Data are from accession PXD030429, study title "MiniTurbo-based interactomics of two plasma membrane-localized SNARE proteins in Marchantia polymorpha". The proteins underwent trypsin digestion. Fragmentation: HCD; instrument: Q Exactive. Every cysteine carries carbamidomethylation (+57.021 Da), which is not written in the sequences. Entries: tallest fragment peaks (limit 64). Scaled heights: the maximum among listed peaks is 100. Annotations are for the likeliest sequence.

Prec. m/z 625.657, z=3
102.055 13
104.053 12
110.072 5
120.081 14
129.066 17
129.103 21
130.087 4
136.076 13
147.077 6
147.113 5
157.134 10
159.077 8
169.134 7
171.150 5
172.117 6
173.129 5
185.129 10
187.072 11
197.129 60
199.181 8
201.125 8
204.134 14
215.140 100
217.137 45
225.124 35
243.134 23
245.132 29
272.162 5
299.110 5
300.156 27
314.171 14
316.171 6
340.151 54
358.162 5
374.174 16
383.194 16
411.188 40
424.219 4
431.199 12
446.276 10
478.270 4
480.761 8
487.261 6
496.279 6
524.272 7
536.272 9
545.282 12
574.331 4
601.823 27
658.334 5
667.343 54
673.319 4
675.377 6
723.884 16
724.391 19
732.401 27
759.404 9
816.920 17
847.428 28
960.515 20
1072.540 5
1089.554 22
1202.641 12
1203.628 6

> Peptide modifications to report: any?
Negative.

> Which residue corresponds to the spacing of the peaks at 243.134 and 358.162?
A gap of 115.028 fits aspartate (D), residue mass 115.027.

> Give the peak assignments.
a(1) = 102.055 | imm(M) = 104.053 | y(1)-H2O = 129.103 | y(1)-NH3 = 130.087 | y(1) = 147.113 | int(AI-CO) = 157.134 | int(GT) = 159.077 | int(AI) = 185.129 | int(DA) = 187.072 | y(2) = 204.134 | a(2) = 215.140 | int(IM-CO) = 217.137 | b(2)-H2O = 225.124 | b(2) = 243.134 | int(IM) = 245.132 | int(IDA) = 300.156 | int(AIM) = 316.171 | b(3)-H2O = 340.151 | b(3) = 358.162 | int(MLE) = 374.174 | b(4)-H2O = 411.188 | y(8)²⁺ = 424.219 | int(DAIM) = 431.199 | y(4) = 446.276 | y(9)²⁺ = 480.761 | int(IMLE) = 487.261 | b(5)-H2O = 524.272 | y(10)-H2O²⁺ = 536.272 | y(10)²⁺ = 545.282 | y(5) = 574.331 | y(11)²⁺ = 601.823 | y(12)-H2O²⁺ = 658.334 | y(12)²⁺ = 667.343 | b(6) = 673.319 | y(6) = 675.377 | y(13)²⁺ = 723.884 | y(13)²⁺ iso1 = 724.391 | y(7) = 732.401 | y(14)²⁺ = 759.404 | y(15)²⁺ = 816.920 | y(8) = 847.428 | y(9) = 960.515 | y(10)-NH3 = 1072.540 | y(10) = 1089.554 | y(11) = 1202.641

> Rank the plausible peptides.
EIDAIMLELDGTQNKGK
Match probability: 0.99
Also possible: none found

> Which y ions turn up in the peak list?
y1, y2, y4, y5, y6, y7, y8, y9, y10, y11, y12, y13, y14 and y15.